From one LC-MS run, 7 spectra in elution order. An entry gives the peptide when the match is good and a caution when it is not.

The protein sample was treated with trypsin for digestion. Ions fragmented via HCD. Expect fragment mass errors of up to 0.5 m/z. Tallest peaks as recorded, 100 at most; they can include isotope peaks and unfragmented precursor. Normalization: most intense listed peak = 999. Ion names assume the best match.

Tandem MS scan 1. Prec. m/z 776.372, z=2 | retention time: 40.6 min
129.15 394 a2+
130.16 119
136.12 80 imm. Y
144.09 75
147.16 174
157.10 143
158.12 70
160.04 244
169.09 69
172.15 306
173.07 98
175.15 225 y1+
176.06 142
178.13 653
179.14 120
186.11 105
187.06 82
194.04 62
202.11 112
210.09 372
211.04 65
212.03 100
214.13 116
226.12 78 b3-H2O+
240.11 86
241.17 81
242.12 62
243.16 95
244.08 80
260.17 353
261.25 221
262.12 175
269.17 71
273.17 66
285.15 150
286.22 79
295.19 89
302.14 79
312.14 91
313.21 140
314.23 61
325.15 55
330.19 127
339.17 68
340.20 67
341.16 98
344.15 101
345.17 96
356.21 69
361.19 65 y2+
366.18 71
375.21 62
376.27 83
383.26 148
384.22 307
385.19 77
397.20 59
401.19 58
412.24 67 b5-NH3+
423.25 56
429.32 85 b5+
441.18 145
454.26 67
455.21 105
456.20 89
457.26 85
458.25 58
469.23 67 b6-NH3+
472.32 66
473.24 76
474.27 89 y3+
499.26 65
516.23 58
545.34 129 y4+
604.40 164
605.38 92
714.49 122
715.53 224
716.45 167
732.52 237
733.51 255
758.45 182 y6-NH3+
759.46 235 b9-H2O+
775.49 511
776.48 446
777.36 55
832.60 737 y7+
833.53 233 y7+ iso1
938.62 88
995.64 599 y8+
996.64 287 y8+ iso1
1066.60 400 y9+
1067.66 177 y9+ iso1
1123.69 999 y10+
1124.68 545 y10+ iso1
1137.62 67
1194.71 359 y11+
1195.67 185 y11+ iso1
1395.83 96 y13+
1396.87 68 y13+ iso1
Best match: VGSNAGAYGTEALE[+57.0215]R (strong, 90%)
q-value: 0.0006

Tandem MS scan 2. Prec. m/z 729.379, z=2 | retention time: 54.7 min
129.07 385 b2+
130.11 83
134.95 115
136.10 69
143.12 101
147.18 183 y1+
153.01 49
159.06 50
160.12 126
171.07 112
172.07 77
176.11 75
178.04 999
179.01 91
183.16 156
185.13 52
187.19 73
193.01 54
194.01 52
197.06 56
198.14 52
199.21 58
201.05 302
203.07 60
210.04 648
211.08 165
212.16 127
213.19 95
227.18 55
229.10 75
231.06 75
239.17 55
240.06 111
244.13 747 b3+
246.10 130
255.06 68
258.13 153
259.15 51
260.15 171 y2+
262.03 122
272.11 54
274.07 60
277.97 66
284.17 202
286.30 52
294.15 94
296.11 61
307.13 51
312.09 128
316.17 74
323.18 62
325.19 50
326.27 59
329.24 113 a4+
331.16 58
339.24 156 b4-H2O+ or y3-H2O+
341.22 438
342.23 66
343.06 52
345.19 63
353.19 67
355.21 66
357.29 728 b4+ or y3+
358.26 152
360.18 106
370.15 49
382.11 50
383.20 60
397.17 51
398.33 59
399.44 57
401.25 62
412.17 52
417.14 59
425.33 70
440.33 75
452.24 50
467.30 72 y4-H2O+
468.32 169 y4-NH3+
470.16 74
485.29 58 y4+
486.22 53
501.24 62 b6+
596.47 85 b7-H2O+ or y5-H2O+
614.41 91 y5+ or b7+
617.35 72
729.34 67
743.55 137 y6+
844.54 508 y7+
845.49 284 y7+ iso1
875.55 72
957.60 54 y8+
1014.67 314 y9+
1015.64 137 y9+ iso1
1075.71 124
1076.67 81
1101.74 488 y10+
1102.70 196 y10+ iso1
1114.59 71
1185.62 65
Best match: GADLSGITEEQPLK (very strong, 99%)
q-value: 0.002

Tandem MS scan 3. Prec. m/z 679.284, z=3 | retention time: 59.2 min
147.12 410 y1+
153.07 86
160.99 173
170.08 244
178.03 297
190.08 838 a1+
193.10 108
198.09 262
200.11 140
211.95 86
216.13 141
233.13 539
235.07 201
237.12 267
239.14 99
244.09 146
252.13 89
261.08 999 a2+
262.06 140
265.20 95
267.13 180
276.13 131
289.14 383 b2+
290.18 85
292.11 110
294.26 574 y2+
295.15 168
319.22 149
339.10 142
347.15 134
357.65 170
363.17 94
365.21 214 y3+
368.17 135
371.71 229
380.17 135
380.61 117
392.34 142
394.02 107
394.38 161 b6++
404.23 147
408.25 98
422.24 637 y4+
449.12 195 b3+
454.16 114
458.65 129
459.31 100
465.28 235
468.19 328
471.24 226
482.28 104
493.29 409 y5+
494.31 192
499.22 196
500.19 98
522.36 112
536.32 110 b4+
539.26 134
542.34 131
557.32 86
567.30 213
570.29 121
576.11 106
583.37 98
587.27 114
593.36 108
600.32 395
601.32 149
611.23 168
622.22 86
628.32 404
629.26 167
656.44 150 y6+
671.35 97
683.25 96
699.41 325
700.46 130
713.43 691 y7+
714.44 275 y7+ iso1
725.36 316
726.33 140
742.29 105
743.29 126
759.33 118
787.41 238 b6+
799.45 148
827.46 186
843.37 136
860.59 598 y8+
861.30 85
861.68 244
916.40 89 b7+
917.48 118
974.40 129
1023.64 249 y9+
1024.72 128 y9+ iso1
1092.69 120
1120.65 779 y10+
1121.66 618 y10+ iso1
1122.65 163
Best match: [+57.0215]-C[+57.0215]AC[+57.0215]SNHEPYFGYAGAFK (moderate, 70%)

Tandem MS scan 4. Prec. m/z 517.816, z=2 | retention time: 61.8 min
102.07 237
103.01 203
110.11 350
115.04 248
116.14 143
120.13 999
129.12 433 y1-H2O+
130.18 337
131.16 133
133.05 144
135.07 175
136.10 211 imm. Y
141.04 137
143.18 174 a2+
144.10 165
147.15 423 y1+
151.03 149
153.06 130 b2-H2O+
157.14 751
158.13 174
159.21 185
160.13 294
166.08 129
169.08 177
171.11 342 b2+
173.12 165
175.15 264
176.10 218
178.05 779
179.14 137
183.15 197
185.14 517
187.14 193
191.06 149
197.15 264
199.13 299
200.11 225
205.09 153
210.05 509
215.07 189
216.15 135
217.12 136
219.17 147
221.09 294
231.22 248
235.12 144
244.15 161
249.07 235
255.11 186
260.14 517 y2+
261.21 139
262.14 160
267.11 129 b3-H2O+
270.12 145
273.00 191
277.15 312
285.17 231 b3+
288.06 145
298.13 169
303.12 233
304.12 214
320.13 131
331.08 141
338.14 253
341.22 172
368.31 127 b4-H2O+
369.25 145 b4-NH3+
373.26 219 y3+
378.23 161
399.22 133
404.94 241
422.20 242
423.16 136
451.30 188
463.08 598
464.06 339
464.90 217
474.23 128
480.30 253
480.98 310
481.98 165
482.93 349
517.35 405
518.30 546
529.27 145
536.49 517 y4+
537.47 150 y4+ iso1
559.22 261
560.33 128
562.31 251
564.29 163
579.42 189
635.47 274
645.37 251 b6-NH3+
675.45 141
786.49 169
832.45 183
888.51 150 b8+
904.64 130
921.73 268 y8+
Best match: LGNTIYLLK (very strong, 99%)
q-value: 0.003

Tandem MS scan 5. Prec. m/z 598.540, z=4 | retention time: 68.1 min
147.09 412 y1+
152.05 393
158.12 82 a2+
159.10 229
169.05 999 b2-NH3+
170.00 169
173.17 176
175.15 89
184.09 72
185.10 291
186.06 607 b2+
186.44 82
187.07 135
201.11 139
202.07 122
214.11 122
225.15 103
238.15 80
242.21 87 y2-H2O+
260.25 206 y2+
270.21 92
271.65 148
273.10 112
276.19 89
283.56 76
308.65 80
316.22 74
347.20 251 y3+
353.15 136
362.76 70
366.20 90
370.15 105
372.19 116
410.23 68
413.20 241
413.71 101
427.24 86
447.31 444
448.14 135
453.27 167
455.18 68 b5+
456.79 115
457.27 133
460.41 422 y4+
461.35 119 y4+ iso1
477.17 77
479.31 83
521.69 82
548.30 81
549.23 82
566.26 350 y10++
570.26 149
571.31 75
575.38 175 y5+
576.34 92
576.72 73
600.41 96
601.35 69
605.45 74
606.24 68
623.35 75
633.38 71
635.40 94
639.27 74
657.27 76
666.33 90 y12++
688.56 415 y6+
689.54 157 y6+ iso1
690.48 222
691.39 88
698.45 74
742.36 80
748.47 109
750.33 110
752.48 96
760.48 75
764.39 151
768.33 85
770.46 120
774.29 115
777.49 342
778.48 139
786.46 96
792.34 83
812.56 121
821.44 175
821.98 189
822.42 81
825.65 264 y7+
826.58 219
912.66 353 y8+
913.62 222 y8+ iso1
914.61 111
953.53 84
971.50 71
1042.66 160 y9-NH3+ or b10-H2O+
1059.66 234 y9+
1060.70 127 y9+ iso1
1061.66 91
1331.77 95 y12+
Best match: GQPATMSC[+57.0215]NISNAFSHIN[+0.9840]ISLK (very strong, 98%)
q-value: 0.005

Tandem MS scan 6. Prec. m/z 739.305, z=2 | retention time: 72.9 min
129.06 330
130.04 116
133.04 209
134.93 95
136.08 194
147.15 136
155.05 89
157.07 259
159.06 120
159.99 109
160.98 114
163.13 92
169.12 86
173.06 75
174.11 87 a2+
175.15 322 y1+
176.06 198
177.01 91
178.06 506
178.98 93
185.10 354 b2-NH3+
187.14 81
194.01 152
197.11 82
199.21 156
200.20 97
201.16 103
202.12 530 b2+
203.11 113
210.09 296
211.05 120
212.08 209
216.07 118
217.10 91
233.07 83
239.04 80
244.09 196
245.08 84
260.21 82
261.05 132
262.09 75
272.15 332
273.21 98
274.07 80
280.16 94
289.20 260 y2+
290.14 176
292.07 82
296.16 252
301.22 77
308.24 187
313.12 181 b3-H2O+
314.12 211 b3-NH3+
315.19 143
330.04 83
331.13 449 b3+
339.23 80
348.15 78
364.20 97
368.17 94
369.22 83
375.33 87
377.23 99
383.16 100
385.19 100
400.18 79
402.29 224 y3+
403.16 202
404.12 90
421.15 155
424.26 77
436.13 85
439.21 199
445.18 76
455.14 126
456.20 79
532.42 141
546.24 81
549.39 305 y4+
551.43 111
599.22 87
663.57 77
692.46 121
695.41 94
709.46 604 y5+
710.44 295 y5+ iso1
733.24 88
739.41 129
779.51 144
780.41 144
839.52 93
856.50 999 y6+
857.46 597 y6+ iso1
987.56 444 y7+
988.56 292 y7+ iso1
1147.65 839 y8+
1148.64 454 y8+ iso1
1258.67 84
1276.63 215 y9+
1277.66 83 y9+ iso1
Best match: SNEC[+57.0215]MFC[+57.0215]FLNR (very strong, 99%)
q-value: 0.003

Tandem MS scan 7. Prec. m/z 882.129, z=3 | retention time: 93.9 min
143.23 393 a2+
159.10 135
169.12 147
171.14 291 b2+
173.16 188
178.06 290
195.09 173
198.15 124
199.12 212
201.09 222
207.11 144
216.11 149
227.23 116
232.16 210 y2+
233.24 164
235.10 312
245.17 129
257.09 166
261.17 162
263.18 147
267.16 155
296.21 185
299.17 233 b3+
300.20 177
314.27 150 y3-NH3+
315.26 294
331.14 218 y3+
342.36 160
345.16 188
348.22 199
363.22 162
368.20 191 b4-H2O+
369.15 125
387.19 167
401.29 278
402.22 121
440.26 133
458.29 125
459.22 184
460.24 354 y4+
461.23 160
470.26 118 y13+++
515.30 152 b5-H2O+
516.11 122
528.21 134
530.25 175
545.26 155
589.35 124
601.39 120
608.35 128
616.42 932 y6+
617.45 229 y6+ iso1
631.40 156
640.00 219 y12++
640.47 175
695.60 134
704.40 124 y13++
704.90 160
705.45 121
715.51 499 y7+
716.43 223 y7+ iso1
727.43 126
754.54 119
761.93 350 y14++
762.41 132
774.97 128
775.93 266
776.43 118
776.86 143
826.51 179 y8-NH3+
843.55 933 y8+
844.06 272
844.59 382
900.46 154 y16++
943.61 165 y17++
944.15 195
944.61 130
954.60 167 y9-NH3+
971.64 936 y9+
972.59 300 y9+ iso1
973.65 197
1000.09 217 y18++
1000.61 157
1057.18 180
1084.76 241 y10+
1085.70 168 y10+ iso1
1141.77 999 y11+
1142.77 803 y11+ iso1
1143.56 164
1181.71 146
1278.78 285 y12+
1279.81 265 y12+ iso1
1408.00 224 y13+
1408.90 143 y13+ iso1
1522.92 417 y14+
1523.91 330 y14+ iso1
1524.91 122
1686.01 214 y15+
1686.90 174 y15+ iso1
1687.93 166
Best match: GIQSFLLSIYN[+0.9840]EHGIQQVGVEVGR (weak, 50%); else GIQSFLLSIYNEHGIQQ[+0.9840]VGVEVGR (weak, 40%); else GIQSFLLSIYNEHGIQ[+0.9840]QVGVEVGR (very weak, 5%)
These differ only in where the modification sits.